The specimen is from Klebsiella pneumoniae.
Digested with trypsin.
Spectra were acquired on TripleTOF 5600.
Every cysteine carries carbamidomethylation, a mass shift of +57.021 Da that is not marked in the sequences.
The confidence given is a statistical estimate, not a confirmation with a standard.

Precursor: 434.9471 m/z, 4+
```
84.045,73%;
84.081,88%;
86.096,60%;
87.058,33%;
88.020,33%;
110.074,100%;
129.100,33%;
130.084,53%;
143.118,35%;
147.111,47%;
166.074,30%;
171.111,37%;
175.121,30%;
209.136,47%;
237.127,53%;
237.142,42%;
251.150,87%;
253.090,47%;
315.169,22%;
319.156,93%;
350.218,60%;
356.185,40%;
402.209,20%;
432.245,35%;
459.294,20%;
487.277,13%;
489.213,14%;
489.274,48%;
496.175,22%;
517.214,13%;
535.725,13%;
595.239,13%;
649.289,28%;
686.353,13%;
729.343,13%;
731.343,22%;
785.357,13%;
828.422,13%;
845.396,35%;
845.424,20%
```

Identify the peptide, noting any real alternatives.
{"LHVHDENNECGIGDK": "99%"}

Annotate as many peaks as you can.
y1: 147.111
y3: 319.156
y4: 432.245
y5: 489.274
y6: 649.289
b2: 251.150
b3: 350.218
b4: 487.277
b6: 731.343
b7: 845.396
internal GI-CO: 143.118
internal GI: 171.111
internal HD: 253.090
internal HDEN: 496.175
imm. E-H2O: 84.045
imm. K-NH3: 84.081
imm. L/I: 86.096
imm. H: 110.074

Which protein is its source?
Small ribosomal subunit protein uS17 (rpsQ, A6TEW3), residues 44 to 58.

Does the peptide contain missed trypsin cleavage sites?
Zero.